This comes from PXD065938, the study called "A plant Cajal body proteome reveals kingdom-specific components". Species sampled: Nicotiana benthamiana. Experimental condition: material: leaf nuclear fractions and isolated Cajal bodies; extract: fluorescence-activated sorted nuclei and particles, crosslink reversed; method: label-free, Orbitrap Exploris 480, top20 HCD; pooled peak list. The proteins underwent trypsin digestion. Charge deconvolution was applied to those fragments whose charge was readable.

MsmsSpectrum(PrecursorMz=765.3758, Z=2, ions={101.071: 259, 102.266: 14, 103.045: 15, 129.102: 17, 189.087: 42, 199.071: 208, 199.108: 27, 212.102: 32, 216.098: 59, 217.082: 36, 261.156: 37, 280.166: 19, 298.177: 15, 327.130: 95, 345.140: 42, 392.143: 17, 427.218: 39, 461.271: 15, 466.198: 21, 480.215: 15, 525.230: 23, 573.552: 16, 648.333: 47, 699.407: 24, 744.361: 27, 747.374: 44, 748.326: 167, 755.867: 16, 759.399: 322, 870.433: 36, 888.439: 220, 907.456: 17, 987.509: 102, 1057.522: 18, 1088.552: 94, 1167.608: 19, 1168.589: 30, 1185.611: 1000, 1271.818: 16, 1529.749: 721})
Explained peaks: 261.156 (y2 +NK), 461.271 (y4 +TV), 759.399 (y7 +PNS), 888.439 (y8 +E), 987.509 (y9 +V), 1088.552 (y10 +T), 1185.611 (y11 +P), 217.082 (b2 +DT), 345.140 (b3 +Q), 129.102 (y1-H2O), 870.433 (y8-H2O), 1167.608 (y11-H2O), 1168.589 (y11-NH3), 648.333 (y12-H2O++), 199.071 (b2-H2O), 327.130 (b3-H2O), 525.230 (b5-H2O), 189.087 (a2), 1529.749 (parent), 199.108 (internal PT), 212.102 (internal PN), 280.166 (internal PTV-H2O), 298.177 (internal PTV), 427.218 (internal PTVE), 101.071 (imm(Q))
Proposed peptides:
1. DTQPTVEPNSTVNK (confidence 99%)
Modifications: none | Molecular formula: C63H104N18O26 | Calculated monoisotopic mass: 1528.7369 Da | Cleavages seen: 8 of 13 | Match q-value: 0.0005 | Order not fixed by the main ion series: D1-T2, P8-S10, T11-V12, N13-K14